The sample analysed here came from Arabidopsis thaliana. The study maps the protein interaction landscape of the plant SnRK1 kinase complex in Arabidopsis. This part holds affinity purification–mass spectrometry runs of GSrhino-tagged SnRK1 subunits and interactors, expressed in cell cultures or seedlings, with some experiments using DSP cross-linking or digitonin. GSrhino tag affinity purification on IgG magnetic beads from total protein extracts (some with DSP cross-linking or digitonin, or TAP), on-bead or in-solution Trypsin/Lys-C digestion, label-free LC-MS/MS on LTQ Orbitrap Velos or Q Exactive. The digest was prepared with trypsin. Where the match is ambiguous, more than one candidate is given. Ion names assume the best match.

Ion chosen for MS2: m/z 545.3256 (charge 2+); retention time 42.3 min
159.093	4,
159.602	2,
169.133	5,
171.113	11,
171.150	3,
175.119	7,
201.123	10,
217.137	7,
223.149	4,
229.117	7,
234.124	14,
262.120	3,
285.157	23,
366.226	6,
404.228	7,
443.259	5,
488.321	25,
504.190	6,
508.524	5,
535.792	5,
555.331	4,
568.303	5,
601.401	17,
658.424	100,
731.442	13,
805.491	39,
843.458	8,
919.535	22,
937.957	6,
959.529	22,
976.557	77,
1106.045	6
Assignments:
658.42	y6
976.56	y9
805.49	y7
488.32	y4
285.16	b3
959.53	y9-NH3
919.54	y8
601.40	y5
234.12	internal NF-CO
171.11	b2
201.12	internal LS
175.12	y1
262.12	internal NF
Best match: IGNFGLSLLR, 99%
Modified residues: none
Mass error: +2.2 ppm